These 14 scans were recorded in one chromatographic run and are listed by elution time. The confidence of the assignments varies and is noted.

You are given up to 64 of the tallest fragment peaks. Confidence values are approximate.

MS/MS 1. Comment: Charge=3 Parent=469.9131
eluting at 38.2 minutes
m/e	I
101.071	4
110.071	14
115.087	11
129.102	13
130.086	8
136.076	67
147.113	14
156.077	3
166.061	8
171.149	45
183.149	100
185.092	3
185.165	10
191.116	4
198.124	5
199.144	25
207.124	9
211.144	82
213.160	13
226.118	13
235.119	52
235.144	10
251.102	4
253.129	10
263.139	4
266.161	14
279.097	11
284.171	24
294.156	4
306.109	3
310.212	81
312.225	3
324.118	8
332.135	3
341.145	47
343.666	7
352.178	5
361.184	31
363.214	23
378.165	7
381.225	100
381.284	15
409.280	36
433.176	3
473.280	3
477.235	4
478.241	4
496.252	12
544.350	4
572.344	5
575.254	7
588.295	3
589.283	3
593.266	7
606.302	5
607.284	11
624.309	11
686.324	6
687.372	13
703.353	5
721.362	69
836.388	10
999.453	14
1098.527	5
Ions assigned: y1 +K = 147.113, y2 +H = 284.171, y3 +P = 381.225, y3(2+) = 191.116, y4 +D = 496.252, y5 +Q = 624.309, y6 +P = 721.362, y6(2+) = 361.184, y7 +D = 836.388, y8 +Y = 999.453, y9 +V = 1098.527, b2 +PI = 211.144, b3 +V = 310.212, b4 +V = 409.280, b5 +Y = 572.344, b6 +D = 687.372, y1-H2O = 129.102, y1-NH3 = 130.086, y2-H2O = 266.161, y3-H2O = 363.214, y4-H2O = 478.241, y5-H2O = 606.302, y5-NH3 = 607.284, y6-H2O = 703.353, y6-H2O(2+) = 352.178, a2 = 183.149, a4 = 381.284, a5 = 544.350, int VV-CO = 171.149, int IV-CO = 185.165, int PQ-CO = 198.124, int VV = 199.144, int PH-CO = 207.124, int IV = 213.160, int PQ = 226.118, int PH = 235.119, int VY-CO = 235.144, int YD-CO = 251.102, int VY = 263.139, int YD = 279.097, int IVV = 312.225, int DPQ = 341.145, int VYD = 378.165, int VVYD = 477.235, int PQDPH = 575.254, imm(Q) = 101.071, imm(H) = 110.071, imm(Y) = 136.076
Candidate sequences: {"PIVVYDPQDPHK": "99%"}
Modified residues: none | Formula: C65H98N16O19 | Mass error: -1.4 ppm | Cleavages seen: 10 of 11 | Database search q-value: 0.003 | Precursor neutral mass: 1406.717 Da

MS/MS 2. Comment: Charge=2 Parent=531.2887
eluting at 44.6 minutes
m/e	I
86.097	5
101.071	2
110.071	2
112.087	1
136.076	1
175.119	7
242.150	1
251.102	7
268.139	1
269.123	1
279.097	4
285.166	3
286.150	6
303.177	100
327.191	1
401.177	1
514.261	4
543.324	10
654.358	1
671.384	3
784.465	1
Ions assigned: y1 +R = 175.119, y2 +Q = 303.177, b2 +QL = 242.150, y2-H2O = 285.166, y2-NH3 = 286.150, a1 = 101.071, imm(L/I) = 86.097, imm(R-NH3) = 112.087
Candidate sequences: {"QLDIFAAQR": "45%"}
Precursor neutral mass: 1060.563 Da

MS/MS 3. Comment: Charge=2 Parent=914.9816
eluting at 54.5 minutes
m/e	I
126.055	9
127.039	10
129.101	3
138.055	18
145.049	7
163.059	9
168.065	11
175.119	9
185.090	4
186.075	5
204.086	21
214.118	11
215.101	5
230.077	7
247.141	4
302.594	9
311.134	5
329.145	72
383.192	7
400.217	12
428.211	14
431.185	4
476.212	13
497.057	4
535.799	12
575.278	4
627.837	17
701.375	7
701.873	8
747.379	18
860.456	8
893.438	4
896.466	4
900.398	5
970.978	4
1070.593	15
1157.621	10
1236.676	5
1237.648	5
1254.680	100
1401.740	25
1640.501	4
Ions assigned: y1 +R = 175.119, y7 = 747.379, y8 +I = 860.456, y10 +PL = 1070.593, y10(2+) = 535.799, y11 +S = 1157.621, y12 +P = 1254.680, y12(2+) = 627.837, y13 +F = 1401.740, y13(2+) = 701.375, b2 +VN = 214.118, b3 +D = 329.145, b4 +V = 428.211, b5 +F = 575.278, y12-H2O = 1236.676, y12-NH3 = 1237.648, b3-H2O = 311.134, a4 = 400.217, int PS = 185.090, int DV = 215.101, int ND = 230.077, int VF = 247.141, int NDVF = 476.212, y13(2+) isotope = 701.873
Candidate sequences: {"VNDVFPSPLITGNKGDR": "99%"}
Modified residues: none | Formula: C80H129N23O26 | Mass error: +0.4 ppm | Cleavages seen: 9 of 16 | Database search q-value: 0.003 | Precursor neutral mass: 1827.949 Da

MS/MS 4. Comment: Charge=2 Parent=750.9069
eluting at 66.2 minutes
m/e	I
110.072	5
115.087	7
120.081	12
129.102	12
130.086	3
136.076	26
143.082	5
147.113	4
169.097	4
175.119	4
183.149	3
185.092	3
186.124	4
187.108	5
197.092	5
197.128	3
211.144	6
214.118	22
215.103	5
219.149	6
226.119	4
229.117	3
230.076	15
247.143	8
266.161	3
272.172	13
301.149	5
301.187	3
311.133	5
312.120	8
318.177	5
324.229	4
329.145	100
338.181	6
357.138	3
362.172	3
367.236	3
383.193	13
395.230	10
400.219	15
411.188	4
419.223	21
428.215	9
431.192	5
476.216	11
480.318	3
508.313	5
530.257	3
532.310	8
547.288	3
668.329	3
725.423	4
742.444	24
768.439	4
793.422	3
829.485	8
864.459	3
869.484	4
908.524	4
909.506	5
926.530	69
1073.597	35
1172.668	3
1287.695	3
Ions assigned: y1 +K = 147.113, y3 +GN = 318.177, y4 +T = 419.223, y5 +I = 532.310, y7 +PL = 742.444, y8 +S = 829.485, y9 +P = 926.530, y10 +F = 1073.597, y11 +V = 1172.668, y12 +D = 1287.695, b2 +VN = 214.118, b3 +D = 329.145, b4 +V = 428.215, y1-H2O = 129.102, y1-NH3 = 130.086, y7-NH3 = 725.423, y9-H2O = 908.524, y9-NH3 = 909.506, b2-NH3 = 197.092, b3-H2O = 311.133, b3-NH3 = 312.120, b4-NH3 = 411.188, a2 = 186.124, a3 = 301.149, a4 = 400.219, int PL-CO = 183.149, int PS = 185.092, int DV-CO = 187.108, int PL = 211.144, int DV = 215.103, int VF-CO = 219.149, int ND = 230.076, int VF = 247.143, int PLI = 324.229, int DVF = 362.172, int PSPL = 395.230, int NDVF = 476.216, int PSPLI = 508.313, imm(F) = 120.081
Candidate sequences: {"VNDVFPSPLITGNK": "99%"}
Modified residues: none | Formula: C68H109N17O21 | Mass error: +0.6 ppm | Cleavages seen: 10 of 13 | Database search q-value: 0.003 | Precursor neutral mass: 1499.799 Da

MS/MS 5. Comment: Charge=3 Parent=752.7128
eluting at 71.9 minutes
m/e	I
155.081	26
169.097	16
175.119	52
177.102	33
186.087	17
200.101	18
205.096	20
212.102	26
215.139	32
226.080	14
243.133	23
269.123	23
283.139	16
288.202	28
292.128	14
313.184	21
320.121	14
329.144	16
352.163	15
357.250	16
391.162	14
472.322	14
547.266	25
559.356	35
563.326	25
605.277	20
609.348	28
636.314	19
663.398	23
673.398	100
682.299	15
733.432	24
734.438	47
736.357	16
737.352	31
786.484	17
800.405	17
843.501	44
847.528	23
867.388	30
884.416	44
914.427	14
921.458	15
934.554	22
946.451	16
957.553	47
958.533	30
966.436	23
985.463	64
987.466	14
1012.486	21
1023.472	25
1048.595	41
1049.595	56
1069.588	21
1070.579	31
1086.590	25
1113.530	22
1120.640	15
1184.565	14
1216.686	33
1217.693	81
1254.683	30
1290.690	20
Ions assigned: y1 +R = 175.119, y2 +L = 288.202, y4 +AI = 472.322, y5 +S = 559.356, y6 +N = 673.398, y7 +I = 786.484, y8 +G = 843.501, y9 +N = 957.553, y10 +E = 1086.590, y12 +GF = 1290.690, b2 +AN = 186.087, b3 +P = 283.139, b6 +NHA = 605.277, b8 +N[Deamidated]F = 867.388, b9 +V = 966.436, b10 +G = 1023.472, y17-H2O(2+) = 921.458, int FEN = 391.162, int PNHAN[Deamidated]F = 682.299
Candidate sequences: {"ANPNHAN[Deamidated]FVGFENGINSAILR": "85%", "ANPN[Deamidated]HANFVGFENGINSAILR": "10%"}
Modified residues: deamidation on N7 | Formula: C99H150N30O31 | Mass error: +3.6 ppm | Cleavages seen: 15 of 20 | Precursor neutral mass: 2255.117 Da

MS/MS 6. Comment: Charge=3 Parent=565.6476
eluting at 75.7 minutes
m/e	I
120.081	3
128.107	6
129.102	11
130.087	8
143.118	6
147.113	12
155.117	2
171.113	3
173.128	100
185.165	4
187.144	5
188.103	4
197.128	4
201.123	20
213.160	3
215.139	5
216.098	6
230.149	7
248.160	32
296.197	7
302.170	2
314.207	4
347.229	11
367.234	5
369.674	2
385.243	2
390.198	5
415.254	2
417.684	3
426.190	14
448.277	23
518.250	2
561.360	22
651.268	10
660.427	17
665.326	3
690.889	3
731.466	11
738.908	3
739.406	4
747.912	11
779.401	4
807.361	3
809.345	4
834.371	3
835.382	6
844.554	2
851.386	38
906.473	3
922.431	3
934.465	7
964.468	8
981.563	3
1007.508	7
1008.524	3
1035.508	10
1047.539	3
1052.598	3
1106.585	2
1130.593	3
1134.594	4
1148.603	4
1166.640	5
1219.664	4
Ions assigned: y1 +K = 147.113, y2 +T = 248.160, y3 +V = 347.229, y4 +T = 448.277, y5 +I = 561.360, y6 +V = 660.427, y7 +A = 731.466, y8 +L = 844.554, y9 +D[Cation:Na] = 981.563, y10 +A = 1052.598, y11 +N = 1166.640, y13(2+) +TL = 690.889, y14(2+) +N = 747.912, b2 +SI = 201.123, b8 = 851.386, b9 +L = 964.468, b10 +A = 1035.508, y1-H2O = 129.102, y1-NH3 = 130.087, y2-H2O = 230.149, y14-H2O(2+) = 738.908, a2 = 173.128, a10 = 1007.508, int AV-CO = 143.118, int AV = 171.113, int VI-CO = 185.165, int TL-CO = 187.144, int NT-CO = 188.103, int TL-H2O = 197.128, int VI = 213.160, int TL = 215.139, int NT = 216.098, int VIT-H2O = 296.197, int TVT = 302.170, int VIT = 314.207, int AVIT = 385.243, int ITVT = 415.254, y14-H2O(2+) isotope = 739.406, a10 isotope = 1008.524
Candidate sequences: {"SINTLNADLAVITVTK with a sodium ion in place of a proton (+21.982 Da) (unlocalised)": "90%"}
Precursor neutral mass: 1693.921 Da

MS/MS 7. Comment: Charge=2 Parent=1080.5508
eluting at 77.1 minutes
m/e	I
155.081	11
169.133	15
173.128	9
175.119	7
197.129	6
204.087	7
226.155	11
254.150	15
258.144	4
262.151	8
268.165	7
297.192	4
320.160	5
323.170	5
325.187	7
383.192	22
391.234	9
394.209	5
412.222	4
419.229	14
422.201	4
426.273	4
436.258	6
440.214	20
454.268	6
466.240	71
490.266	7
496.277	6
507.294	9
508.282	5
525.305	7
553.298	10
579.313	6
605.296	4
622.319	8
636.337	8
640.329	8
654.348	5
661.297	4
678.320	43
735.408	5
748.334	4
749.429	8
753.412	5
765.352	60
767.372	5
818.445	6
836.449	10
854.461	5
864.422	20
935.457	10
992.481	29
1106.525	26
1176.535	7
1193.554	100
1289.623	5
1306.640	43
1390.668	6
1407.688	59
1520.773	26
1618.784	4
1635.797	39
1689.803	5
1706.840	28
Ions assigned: y1 +R = 175.119, y2 +S = 262.151, y4 +GF = 466.240, y6 +PD = 678.320, y7 +S = 765.352, y8 +V = 864.422, y9 +A = 935.457, y10 +G = 992.481, y11 +N = 1106.525, y12 +S = 1193.554, y13 +I = 1306.640, y14 +T = 1407.688, y15 +L = 1520.773, y16 +D = 1635.797, y17 +A = 1706.840, b5 = 454.268, b6 +A = 525.305, b7 +D = 640.329, b8 +L = 753.412, b9 +T = 854.461, y6-NH3 = 661.297, y12-NH3 = 1176.535, y13-NH3 = 1289.623, y14-NH3 = 1390.668, y16-NH3 = 1618.784, y17-NH3 = 1689.803, b5-H2O = 436.258, b6-H2O = 507.294, b7-H2O = 622.319, b8-H2O = 735.408, b9-H2O = 836.449, a5 = 426.273, int AVS = 258.144
Candidate sequences: {"AIGP[Oxidation]VADLTISNGAVSPDGFSR": "65%"}
Precursor neutral mass: 2159.087 Da

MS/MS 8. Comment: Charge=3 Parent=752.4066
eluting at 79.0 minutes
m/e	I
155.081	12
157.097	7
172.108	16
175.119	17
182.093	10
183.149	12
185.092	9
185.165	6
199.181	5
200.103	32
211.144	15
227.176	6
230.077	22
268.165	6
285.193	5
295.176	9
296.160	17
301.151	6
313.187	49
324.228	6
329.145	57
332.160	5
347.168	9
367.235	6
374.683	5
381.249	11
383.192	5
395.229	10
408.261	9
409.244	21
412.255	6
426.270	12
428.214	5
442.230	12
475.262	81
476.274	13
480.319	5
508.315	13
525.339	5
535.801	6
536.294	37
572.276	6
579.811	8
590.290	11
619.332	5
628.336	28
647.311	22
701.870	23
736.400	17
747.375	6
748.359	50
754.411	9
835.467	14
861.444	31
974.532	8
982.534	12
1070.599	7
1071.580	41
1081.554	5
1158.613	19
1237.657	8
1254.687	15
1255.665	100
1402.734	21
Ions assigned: y1 +R = 175.119, y3 +GD = 347.168, y4 +K = 475.262, y5 +N[Deamidated] = 590.290, y6 +G = 647.311, y7 +T = 748.359, y7(2+) = 374.683, y8 +I = 861.444, y9 +L = 974.532, y10 +P = 1071.580, y10(2+) = 536.294, y11 +S = 1158.613, y11(2+) = 579.811, y12 +P = 1255.665, y12(2+) = 628.336, y13 +F = 1402.734, y13(2+) = 701.870, b2 +QA = 200.103, b3 +I = 313.187, b4 +L = 426.270, b5 +V = 525.339, b7 +ND = 754.411, y5-H2O = 572.276, y12-H2O = 1237.657, y12-H2O(2+) = 619.332, b2-H2O = 182.093, b3-H2O = 295.176, b3-NH3 = 296.160, b4-H2O = 408.261, b4-NH3 = 409.244, b5-NH3 = 508.315, b7-H2O = 736.400, b8-H2O = 835.467, b9-H2O = 982.534, a2 = 172.108, a3 = 285.193, int PS-CO = 157.097, int PL-CO = 183.149, int PS = 185.092, int IL-CO = 199.181, int PL = 211.144, int IL = 227.176, int ND = 230.077, int GN[Deamidated]K = 301.151, int PLI = 324.228, int VND = 329.145, int FPS = 332.160, int PSPL = 395.229, int VNDV = 428.214, int LVND = 442.230
Candidate sequences: {"QAILVNDVFPSPLITGN[Deamidated]KGDR": "99%"}
Modified residues: deamidation on N17 | Formula: C100H163N27O32 | Mass error: +1.0 ppm | Cleavages seen: 17 of 20 | Precursor neutral mass: 2254.198 Da

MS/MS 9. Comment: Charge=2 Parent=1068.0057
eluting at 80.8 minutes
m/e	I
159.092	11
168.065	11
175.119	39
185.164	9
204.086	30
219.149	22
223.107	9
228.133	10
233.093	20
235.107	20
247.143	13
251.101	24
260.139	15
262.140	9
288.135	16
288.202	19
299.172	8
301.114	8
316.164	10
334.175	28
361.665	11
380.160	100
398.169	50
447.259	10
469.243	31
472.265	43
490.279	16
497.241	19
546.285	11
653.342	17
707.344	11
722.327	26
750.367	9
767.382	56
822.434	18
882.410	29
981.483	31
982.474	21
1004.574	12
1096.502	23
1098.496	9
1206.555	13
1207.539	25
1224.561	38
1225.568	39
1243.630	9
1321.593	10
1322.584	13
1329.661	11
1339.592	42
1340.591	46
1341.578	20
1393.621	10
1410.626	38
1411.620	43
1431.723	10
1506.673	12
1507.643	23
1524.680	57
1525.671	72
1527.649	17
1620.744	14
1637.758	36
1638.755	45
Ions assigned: y1 +R = 175.119, y12 = 1525.671, y13 +L = 1638.755, b2 +YS = 251.101, b3 +F = 398.169, b4 +V = 497.241, y12-H2O = 1507.643, y13-H2O = 1620.744, b2-H2O = 233.093, b3-H2O = 380.160, a2 = 223.107, a4 = 469.243, int SFV-H2O = 316.164, int SFV = 334.175, int SFVL = 447.259, imm(W) = 159.092
Candidate sequences: {"YSFVLEANQPKGNYW[Oxidation]M[Oxidation]R": "20%", "YSFVLEANQP[Oxidation]KGNYWM[Oxidation]R": "15%"}
Precursor neutral mass: 2133.997 Da

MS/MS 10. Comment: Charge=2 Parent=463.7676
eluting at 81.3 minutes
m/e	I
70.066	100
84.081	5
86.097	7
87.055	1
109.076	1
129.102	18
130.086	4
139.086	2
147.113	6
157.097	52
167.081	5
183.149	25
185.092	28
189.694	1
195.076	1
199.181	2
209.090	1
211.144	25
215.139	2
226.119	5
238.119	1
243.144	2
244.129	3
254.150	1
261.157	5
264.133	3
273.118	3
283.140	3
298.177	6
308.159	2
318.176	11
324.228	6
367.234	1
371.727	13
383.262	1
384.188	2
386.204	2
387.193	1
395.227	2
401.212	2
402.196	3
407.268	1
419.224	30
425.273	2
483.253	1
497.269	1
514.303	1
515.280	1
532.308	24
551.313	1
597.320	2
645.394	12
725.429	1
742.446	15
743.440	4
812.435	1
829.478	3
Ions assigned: y1 +K = 147.113, y2 +N = 261.157, y3 +G = 318.176, y4 +T = 419.224, y5 +I = 532.308, y6 +L = 645.394, y7 +P = 742.446, y7(2+) = 371.727, y8 +S = 829.478, b2 +PS = 185.092, b4 +PL = 395.227, y1-H2O = 129.102, y1-NH3 = 130.086, y2-H2O = 243.144, y2-NH3 = 244.129, y4-H2O = 401.212, y4-NH3 = 402.196, y5-H2O = 514.303, y5-NH3 = 515.280, b2-H2O = 167.081, b3-H2O = 264.133, a2 = 157.097, a3 = 254.150, a4 = 367.234, int PL-CO = 183.149, int PL = 211.144, int IT = 215.139, int TGN = 273.118, int SPL = 298.177, int PLI = 324.228, int ITGN = 386.204, int PLIT = 425.273, imm(P) = 70.066, imm(K-NH3) = 84.081, imm(L/I) = 86.097, imm(N) = 87.055, y7 isotope = 743.440
Candidate sequences: {"PSPLITGNK": "99%"}
Modified residues: none | Formula: C41H71N11O13 | Mass error: -2.8 ppm | Cleavages seen: 8 of 8 | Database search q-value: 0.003 | Precursor neutral mass: 925.521 Da

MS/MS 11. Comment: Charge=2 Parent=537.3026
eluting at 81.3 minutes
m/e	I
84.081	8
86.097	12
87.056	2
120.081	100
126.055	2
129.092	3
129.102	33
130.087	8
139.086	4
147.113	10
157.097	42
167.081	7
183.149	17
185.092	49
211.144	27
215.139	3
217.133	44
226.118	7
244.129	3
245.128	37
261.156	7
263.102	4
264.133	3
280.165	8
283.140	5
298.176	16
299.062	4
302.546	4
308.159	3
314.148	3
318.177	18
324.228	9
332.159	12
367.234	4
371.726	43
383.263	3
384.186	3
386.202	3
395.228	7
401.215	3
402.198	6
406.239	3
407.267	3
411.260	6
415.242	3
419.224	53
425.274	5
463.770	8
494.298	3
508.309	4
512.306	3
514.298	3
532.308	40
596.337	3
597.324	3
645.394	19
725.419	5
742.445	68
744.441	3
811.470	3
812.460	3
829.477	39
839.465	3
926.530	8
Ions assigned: y1 +K = 147.113, y2 +N = 261.156, y3 +G = 318.177, y4 +T = 419.224, y5 +I = 532.308, y6 +L = 645.394, y7 +P = 742.445, y7(2+) = 371.726, y8 +S = 829.477, y8(2+) = 415.242, y9 +P = 926.530, y9(2+) = 463.770, b2 +FP = 245.128, b3 +S = 332.159, y1-H2O = 129.102, y1-NH3 = 130.087, y2-NH3 = 244.129, y4-H2O = 401.215, y4-NH3 = 402.198, y5-H2O = 514.298, y7-NH3 = 725.419, y8-H2O = 811.470, y8-H2O(2+) = 406.239, b3-H2O = 314.148, a2 = 217.133, int PS-CO = 157.097, int PS-H2O = 167.081, int PL-CO = 183.149, int PS = 185.092, int PL = 211.144, int IT = 215.139, int SPL-H2O = 280.165, int SPL = 298.176, int PLI = 324.228, int ITGN = 386.202, int PSPL = 395.228, int SPLI = 411.260, int PLIT = 425.274, int PSPLI = 508.309, int PLITGN = 596.337, imm(K-NH3) = 84.081, imm(L/I) = 86.097, imm(N) = 87.056, imm(F) = 120.081, y8-H2O isotope = 812.460
Candidate sequences: {"FPSPLITGNK": "99%"}
Modified residues: none | Formula: C50H80N12O14 | Mass error: -1.0 ppm | Cleavages seen: 9 of 9 | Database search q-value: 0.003 | Precursor neutral mass: 1072.591 Da

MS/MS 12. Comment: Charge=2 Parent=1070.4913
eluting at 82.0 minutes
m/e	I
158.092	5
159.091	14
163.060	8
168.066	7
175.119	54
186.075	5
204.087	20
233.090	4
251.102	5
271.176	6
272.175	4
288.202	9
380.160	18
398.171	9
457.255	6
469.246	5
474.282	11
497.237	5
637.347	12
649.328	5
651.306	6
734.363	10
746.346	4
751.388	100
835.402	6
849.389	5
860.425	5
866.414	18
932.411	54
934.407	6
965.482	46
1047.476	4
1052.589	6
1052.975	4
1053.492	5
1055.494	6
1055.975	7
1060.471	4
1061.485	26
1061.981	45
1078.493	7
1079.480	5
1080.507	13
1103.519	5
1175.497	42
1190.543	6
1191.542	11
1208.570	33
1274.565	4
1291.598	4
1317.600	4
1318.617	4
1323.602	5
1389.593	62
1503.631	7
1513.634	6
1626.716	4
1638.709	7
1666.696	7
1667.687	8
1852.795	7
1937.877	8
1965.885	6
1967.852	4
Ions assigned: no ion series assigned
Candidate sequences: not identified
Precursor neutral mass: 2138.968 Da

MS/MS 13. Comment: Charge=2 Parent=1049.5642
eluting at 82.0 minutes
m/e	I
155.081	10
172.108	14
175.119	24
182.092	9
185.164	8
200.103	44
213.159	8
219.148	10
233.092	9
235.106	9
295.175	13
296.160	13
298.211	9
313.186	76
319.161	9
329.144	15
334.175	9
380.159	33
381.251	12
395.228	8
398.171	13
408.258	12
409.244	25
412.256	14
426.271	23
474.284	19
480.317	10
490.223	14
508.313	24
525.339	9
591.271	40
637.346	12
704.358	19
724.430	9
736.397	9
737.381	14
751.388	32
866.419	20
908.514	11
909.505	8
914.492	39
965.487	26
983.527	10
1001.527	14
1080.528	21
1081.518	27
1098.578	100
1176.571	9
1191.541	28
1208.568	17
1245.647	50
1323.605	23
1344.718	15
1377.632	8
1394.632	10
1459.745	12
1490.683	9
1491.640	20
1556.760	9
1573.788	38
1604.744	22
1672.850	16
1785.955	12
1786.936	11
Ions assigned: y3 +KGD = 319.161, y5 +GN = 490.223, y6 +T = 591.271, y7 +I = 704.358, y9 +PL = 914.492, y10 +S = 1001.527, y11 +P = 1098.578, y12 +F = 1245.647, y13 +V = 1344.718, y14 +D = 1459.745, y15 +N = 1573.788, y16 +V = 1672.850, y17 +L = 1785.955, b2 +QA = 200.103, b3 +I = 313.186, b4 +L = 426.271, b5 +V = 525.339, y15-NH3 = 1556.760, b2-H2O = 182.092, b3-H2O = 295.175, b3-NH3 = 296.160, b4-H2O = 408.258, b4-NH3 = 409.244, b5-NH3 = 508.313, b7-H2O = 736.397, b7-NH3 = 737.381, b9-NH3 = 983.527, a2 = 172.108, int LV-CO = 185.164, int LV = 213.159, int AIL = 298.211, int VND = 329.144, int PSPL = 395.228, y17 isotope = 1786.936
Candidate sequences: {"QAILVNDVFPSPLITGNKGD": "99%"}
Modified residues: none | Formula: C94H152N24O30 | Mass error: +1.5 ppm | Cleavages seen: 14 of 19 | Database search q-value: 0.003 | Precursor neutral mass: 2097.114 Da

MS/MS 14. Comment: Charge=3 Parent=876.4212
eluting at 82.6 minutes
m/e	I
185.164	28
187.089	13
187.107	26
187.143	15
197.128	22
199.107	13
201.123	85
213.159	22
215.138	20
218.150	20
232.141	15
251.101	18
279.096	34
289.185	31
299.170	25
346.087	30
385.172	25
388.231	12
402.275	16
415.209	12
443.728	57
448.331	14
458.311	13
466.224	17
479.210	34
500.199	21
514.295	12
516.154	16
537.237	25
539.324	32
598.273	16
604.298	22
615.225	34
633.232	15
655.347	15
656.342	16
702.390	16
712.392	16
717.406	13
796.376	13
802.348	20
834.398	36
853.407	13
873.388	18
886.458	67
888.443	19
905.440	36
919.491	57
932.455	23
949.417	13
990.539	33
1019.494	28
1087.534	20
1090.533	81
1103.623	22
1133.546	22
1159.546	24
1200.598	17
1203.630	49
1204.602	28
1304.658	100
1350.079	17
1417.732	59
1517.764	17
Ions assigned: y2 +AK = 218.150, y3 +A = 289.185, y4 +L = 402.275, y5 +H = 539.324, y6 +Y = 702.390, y8 +DW[Oxidation] = 1019.494, y9 +A = 1090.533, y10 +L = 1203.630, y11 +T = 1304.658, y12 +I = 1417.732, b2 +SL = 201.123, b4 +YD = 479.210, int DDD = 346.087
Candidate sequences: {"SLYDVDDDSTVITLADW[Oxidation]YHLAAK": "65%"}
Precursor neutral mass: 2626.242 Da

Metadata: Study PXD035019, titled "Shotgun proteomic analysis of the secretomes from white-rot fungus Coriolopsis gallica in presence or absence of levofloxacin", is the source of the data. The material is from Coriolopsis gallica. Sample details: strain: CLBE55 (BRFM 3473); material: culture supernatant (secretome); medium: M7 medium with 300 µM CuSO4. Proteolysis: trypsin. Measurements were performed with Q Exactive HF as the instrument.